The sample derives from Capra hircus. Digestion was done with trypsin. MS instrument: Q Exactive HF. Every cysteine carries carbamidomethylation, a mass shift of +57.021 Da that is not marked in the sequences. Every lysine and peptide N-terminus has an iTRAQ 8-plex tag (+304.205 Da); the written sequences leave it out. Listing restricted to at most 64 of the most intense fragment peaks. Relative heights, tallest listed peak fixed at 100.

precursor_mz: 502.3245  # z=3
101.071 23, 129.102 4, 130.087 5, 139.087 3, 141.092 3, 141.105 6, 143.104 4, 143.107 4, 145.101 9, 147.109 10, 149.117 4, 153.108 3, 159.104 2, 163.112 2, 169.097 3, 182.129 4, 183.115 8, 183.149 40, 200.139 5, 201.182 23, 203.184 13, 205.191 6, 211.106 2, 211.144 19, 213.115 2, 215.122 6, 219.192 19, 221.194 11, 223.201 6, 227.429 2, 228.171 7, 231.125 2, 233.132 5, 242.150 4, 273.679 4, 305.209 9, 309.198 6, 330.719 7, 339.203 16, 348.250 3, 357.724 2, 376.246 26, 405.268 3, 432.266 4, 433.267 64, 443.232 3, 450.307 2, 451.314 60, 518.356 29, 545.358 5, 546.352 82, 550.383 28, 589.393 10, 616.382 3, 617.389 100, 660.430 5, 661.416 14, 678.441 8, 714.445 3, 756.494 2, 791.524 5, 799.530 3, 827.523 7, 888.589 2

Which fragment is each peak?
imm Q (101.071), internal-AP (169.097), internal-PL-CO (183.149), internal-PL (211.144), internal-LQ (242.150), intact tag (305.209), internal-PLQ (339.203), a1+ (348.250), b1+ (376.246), b2+ (433.267), y1+ (451.314), a3+ (518.356), b3+ (546.352), y2+ (550.383), a4+ (589.393), b4+ (617.389), y3-H2O+ (660.430), y3-NH3+ (661.416), y3+ (678.441), b5+ (714.445), y4+ (791.524), a6+ (799.530), b6+ (827.523)

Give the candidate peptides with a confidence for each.
AGLAPLQVK
How sure: very high, 99%

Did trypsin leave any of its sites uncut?
Zero.